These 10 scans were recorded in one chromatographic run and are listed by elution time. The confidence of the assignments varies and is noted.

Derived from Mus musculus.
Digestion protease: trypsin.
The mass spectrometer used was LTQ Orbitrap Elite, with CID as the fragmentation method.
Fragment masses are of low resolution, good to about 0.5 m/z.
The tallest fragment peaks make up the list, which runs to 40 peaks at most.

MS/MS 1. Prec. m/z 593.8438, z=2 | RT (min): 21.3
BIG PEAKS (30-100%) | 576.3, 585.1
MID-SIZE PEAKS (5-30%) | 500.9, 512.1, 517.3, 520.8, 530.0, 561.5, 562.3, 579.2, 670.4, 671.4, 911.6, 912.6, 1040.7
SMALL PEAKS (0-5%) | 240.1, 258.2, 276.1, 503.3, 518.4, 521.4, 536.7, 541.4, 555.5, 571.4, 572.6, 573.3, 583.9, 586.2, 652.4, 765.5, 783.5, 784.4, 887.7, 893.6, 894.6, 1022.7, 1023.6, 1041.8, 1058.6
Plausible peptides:
  [Carbamidomethyl]-EIVRDIKEK - 85%
Interpreted peaks: y2 at 276.1; y4 at 517.3; y7 at 887.7; y8++ at 500.9; b5 at 670.4; b6 at 783.5; b7 at 911.6; b8 at 1040.7; b8++ at 520.8; y2-H2O at 258.2; b5-H2O at 652.4; b6-H2O at 765.5; b7-H2O at 893.6; b8-H2O at 1022.7; b8-H2O++ at 512.1; precursor-H2O++ at 585.1; y4 13C at 518.4; b5 13C at 671.4; b6 13C at 784.4; b7 13C at 912.6; b8 13C at 1041.8

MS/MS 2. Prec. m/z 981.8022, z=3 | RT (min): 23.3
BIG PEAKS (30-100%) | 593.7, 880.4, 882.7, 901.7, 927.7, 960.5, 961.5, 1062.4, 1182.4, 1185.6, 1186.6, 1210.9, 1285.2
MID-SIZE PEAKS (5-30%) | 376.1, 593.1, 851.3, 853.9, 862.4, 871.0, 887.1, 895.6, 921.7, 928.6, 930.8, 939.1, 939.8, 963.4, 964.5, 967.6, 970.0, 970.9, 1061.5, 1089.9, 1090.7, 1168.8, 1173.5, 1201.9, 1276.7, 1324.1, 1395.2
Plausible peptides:
  GPSGPQGPSGPP[Oxidation]GPKGNSGEPGAP[Oxidation]GNKGDTGAK - 30%
Interpreted peaks: y4 at 376.1; y10 at 960.5; y13 at 1185.6; y24++ at 1089.9; y26++ at 1182.4; y27++ at 1210.9; y29+++ at 882.7; y30+++ at 901.7; y31++ at 1395.2; y31+++ at 930.8; b14++ or y13++ at 593.7; y23++ or a13 at 1061.5; y10 13C at 961.5

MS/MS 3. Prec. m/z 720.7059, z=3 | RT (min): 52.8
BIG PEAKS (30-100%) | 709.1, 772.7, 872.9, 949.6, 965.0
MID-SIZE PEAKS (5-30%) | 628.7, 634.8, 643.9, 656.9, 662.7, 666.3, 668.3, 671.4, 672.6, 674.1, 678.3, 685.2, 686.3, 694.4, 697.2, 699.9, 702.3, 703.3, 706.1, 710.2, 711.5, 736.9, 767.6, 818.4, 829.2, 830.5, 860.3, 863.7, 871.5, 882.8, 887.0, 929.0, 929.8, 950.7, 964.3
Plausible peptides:
  ASTHETWAYGK[Carbamidomethyl]EQILLQK - 30%
Interpreted peaks: y7 at 871.5; y12++ at 767.6; b14++ at 830.5; b15++ at 887.0

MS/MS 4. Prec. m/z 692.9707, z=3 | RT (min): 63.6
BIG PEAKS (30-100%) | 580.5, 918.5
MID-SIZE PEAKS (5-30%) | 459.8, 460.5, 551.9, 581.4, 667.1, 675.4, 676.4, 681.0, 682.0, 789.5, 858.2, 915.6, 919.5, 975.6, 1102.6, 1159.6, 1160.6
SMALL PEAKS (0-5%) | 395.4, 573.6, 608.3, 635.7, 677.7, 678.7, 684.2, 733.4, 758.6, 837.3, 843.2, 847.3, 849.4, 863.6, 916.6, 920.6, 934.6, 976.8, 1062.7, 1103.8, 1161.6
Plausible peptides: unassigned

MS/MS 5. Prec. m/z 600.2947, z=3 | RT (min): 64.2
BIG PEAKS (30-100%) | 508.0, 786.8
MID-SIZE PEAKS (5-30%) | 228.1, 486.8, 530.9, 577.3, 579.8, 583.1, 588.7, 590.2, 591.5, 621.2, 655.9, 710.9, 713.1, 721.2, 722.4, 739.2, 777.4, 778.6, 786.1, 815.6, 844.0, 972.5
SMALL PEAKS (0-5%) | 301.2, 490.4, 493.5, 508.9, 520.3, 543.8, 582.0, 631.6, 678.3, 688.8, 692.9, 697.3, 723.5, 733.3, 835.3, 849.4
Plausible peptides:
  LNFDLC[Carbamidomethyl]K[Carbamidomethyl]ETTFEPK - 40%
  LNFD[Carbamidomethyl]LC[Carbamidomethyl]KETTFEPK - 15%
  LNFDLC[Carbamidomethyl]KE[Carbamidomethyl]TTFEPK - 15%
Interpreted peaks, assuming the first: y4 at 520.3; y5 at 621.2; y11++ at 713.1; y12++ at 786.8; b2 at 228.1; b12++ at 778.6

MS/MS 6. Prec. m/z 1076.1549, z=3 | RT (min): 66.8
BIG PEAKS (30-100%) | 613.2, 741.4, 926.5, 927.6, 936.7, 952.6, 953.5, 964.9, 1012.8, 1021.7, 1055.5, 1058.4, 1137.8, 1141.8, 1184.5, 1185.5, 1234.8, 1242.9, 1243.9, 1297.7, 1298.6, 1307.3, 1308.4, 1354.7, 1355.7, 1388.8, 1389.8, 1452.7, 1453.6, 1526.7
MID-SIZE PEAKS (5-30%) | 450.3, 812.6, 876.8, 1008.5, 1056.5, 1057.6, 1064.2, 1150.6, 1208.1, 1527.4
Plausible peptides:
  C[Carbamidomethyl]NTTPHQIPQEEYTATGLEENAQYQFR isolated at M+1 - 85%
Interpreted peaks: y3 at 450.3; y4 at 613.2; y5 at 741.4; y6 at 812.6; y7 at 926.5; y8 at 1055.5; y9 at 1184.5; y10 at 1297.7; y11 at 1354.7; y13 at 1526.7; y19++ at 1137.8; b16++ at 936.7; b17++ at 964.9; b18++ at 1021.7; b20++ at 1150.6; b22++ at 1242.9; b23++ at 1307.3; b24++ at 1388.8; b25++ at 1452.7; b15-H2O++ at 876.8; y8 13C at 1056.5; y9 13C at 1185.5; y11 13C at 1355.7

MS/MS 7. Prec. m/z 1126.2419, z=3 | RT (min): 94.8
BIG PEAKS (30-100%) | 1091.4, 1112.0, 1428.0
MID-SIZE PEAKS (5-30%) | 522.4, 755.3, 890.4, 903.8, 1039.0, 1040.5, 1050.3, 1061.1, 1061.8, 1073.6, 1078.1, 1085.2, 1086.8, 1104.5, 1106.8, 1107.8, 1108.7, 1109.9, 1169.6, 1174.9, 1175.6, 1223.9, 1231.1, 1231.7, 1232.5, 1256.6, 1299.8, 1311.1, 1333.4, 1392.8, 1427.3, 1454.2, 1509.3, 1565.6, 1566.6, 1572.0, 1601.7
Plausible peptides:
  [Carbamyl]-AALSAGKVPPETIDSVIVGNVM[Oxidation]QSSSDAAYLAR - 30%
Interpreted peaks: y4 at 522.4; y10 at 1040.5; y20++ at 1050.3; y21++ at 1106.8; b23++ at 1169.6; b25++ at 1256.6; b26++ at 1299.8; b28++ at 1392.8; b29++ at 1428.0; b32++ at 1601.7; y17-H2O++ at 890.4

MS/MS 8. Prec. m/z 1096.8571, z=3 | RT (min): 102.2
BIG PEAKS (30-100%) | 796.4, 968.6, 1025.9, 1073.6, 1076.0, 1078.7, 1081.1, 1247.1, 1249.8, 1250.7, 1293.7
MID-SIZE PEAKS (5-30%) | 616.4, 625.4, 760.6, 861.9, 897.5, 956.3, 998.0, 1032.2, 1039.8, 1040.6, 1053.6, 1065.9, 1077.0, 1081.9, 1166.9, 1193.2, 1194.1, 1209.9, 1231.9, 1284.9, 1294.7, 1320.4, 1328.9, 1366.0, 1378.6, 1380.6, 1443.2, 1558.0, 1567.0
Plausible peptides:
  GSLFQVASLQDC[Carbamidomethyl]FLQQ[Deamidated]SEPLAATSTGDFNR - 40%
  GSLFQVASLQDC[Carbamidomethyl]FLQ[Deamidated]QSEPLAATSTGDFNR - 40%
Interpreted peaks, assuming the first: y7 at 796.4; y8 at 897.5; y9 at 968.6; y12 at 1249.8; y12++ at 625.4; y16++ at 861.9; y23++ at 1293.7; b14 at 1567.0; b17++ at 956.3; b23++ at 1247.1; b29++ at 1558.0; y23-H2O++ at 1284.9; y24-H2O++ at 1320.4; y13 or y25++ at 1378.6; y12 13C at 1250.7

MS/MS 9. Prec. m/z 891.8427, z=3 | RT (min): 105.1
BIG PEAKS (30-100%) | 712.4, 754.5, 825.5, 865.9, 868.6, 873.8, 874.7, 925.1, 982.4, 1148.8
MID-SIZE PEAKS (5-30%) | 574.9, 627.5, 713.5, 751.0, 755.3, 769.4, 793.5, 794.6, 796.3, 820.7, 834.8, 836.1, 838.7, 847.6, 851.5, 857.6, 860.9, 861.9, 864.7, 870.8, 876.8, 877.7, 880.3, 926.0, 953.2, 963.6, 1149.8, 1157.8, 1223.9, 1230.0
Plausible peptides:
  [Carbamidomethyl]-AVPPEEIPPAVAPSIPLLLPLPEEK - 35%
Interpreted peaks: y6 at 712.4; y7 at 825.5; y10 at 1148.8; y10++ at 574.9; y23++ at 1223.9; b7 at 793.5; b11 at 1157.8; b17++ at 868.6; b18++ at 925.1; b15-H2O++ at 754.5; y6 13C at 713.5; y10 13C at 1149.8

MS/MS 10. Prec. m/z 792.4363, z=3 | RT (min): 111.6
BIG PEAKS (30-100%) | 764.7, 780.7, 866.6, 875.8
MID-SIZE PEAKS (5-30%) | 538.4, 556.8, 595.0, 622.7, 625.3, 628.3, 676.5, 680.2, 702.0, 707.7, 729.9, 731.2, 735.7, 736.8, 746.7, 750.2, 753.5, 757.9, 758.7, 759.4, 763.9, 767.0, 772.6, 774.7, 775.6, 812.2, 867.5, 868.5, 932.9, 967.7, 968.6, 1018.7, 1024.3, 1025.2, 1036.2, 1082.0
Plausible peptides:
  QSILAIQNEVEK[Carbamidomethyl]VIQSYSIR - 15%
  QSILAIQNE[Carbamidomethyl]VEKVIQSYSIR - 10%
  [Carbamidomethyl]-QSILAIQNEVEKVIQSYSIR - 5%
  QSILAIQNEVE[Carbamidomethyl]KVIQSYSIR - 5%
Interpreted peaks, assuming the first: y4 at 538.4; y5 at 625.3; y6 at 753.5; y7 at 866.6; y14++ at 875.8; y16++ at 967.7; y17++ at 1024.3; b14++ at 812.2; y7 13C at 867.5